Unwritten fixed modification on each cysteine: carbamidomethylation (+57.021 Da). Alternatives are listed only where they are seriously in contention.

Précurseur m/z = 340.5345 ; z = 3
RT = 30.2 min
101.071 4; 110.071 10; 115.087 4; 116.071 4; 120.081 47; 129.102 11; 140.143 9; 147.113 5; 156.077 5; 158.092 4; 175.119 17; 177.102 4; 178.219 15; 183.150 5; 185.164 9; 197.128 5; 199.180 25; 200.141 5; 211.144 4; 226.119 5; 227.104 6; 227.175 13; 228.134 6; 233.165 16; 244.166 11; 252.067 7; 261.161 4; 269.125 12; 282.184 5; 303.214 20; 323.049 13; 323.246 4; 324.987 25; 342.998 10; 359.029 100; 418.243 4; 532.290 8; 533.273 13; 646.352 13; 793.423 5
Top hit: ILFLDDKR
ID confidence: secure
Runners-up: none
Modifications: none
Calculated mass: 1018.5811 Da
Matched intensity: 32%
Cleavages seen: 6 of 7
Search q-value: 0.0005
Precursor neutral mass: 1018.582 Da
Order taken from the database: none
Annotation:
120.081,Imm-F
158.092,y1-17
175.119,y1
199.180,a2
227.175,b2
303.214,y2
418.243,y3
533.273,y4
646.352,y5
793.423,y6

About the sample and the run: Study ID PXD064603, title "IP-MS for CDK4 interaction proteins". Sampled organism(s): Homo sapiens. Recorded for this sample: strain: HEK-293T; material: cells; genotype: Flag empty vector; treatment: anti-Flag immunoprecipitation; time: 48 h after transfection; extract: Flag M2-agarose pull-down, SDS-PAGE. The digest was prepared with trypsin. Setup: Orbitrap Fusion Lumos, HCD.